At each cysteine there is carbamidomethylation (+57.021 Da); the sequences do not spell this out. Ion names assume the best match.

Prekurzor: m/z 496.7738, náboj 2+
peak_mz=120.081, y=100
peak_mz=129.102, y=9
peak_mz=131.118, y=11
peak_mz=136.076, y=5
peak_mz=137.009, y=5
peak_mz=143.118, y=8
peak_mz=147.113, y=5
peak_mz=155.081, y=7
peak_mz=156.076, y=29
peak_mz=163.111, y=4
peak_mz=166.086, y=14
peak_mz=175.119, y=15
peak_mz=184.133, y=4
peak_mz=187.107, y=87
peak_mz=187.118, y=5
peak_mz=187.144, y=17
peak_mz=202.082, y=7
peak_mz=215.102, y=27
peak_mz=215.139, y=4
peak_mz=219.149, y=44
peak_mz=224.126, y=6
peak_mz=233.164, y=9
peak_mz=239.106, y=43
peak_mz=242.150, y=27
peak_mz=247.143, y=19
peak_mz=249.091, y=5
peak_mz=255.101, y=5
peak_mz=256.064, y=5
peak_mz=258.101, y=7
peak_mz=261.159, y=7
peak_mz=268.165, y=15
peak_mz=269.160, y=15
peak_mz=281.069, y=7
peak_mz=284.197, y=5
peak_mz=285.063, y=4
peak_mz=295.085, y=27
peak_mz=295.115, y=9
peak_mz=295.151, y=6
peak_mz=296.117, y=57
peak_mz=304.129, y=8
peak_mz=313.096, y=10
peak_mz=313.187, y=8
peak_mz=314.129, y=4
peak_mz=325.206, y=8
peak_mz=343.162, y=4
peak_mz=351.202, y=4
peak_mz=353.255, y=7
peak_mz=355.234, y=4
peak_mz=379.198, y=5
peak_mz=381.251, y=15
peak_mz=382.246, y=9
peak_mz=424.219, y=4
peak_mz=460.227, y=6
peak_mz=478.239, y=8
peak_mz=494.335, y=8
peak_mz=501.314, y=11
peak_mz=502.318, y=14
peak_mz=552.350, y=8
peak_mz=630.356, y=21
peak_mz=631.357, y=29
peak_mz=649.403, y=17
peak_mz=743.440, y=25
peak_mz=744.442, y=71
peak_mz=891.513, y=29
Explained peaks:
mz,ion
187.107,a2
156.076,y1
215.102,b2
649.403,y6
269.160,y2
382.246,y3
552.350,y5
325.206,y6(2+)
Suggested sequence: DVEPGILLH, 85%
Theoretical neutral mass: 991.5338 Da; Precursor mass error: -0.8 ppm; Intensity explained: 20%; Bonds covered: 6 of 8; Organism: Homo sapiens; Residues the ladder does not order: D1-V2, G5-I6

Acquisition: Sample from Homo sapiens. Sample details: strain: SMS-CTR; material: rhabdomyosarcoma cell line; genotype: HRAS Q61K mutant; extract: multiplexed kinase inhibitor bead enrichment. Protein digestion was performed with trypsin. Instrument used: Q Exactive HF. Fragmentation used: HCD.